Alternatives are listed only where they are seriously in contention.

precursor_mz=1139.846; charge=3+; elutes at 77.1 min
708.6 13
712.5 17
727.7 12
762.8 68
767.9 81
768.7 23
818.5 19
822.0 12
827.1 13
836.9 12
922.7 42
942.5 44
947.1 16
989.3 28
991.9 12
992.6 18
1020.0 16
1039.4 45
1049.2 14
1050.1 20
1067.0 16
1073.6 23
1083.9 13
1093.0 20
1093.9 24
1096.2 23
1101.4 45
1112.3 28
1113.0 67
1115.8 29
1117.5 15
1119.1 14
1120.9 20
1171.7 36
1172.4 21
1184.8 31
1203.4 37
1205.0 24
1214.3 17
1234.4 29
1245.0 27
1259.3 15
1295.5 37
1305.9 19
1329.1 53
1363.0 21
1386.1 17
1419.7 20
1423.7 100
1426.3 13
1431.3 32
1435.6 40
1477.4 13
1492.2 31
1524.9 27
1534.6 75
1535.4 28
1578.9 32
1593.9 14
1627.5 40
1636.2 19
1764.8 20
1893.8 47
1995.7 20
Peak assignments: 1423.7 y13, 712.5 y13++, 762.8 y14++, 827.1 y15++, 942.5 y17++, 991.9 y18++, 1049.2 y19++, 1214.3 y22++, 1234.4 b8, 1534.6 b11, 1764.8 b13, 1893.8 b14, 1386.1 b22++, 1578.9 b26++, 1205.0 y22-H2O++, 818.5 y15-H2O++ or b12++, 1426.3 b23-H2O++ or y26-H2O++
Putative peptide: (+304.21)-DELTDLDQSNVTEETPEGEEHPVADTEN
Estimated confidence: highly likely
Modifications: a TMTpro tag on the N-terminus | Molecular formula: C134[13C]7H218N34[15N]2O62 | Theoretical neutral mass: 3416.5188 Da | Backbone bonds with an ion: 10 of 27 | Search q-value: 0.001 | Termini: one end was not made by the enzyme | Order not shown by the fragments: D1-L6, D7-Q8, T12-E13, P16-P22, V23-T26, E27-N28

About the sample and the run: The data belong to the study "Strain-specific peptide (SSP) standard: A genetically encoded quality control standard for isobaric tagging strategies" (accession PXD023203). Species sampled: Mus musculus. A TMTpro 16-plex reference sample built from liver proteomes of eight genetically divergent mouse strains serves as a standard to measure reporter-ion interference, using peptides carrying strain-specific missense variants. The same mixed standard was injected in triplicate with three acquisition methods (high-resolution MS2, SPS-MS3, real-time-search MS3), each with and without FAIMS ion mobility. Sample details: material: liver; mixed channels: liver from 8 mouse strains (129S1/SvImJ, A/J, C57BL/6J, CAST/EiJ, NOD/ShiLtJ, NZO/HlLtJ, PWK/PhJ, WSB/EiJ). Proteolysis was carried out with trypsin. Acquisition: CID on Orbitrap Eclipse. MS2 resolution: low (0.5 m/z tolerance).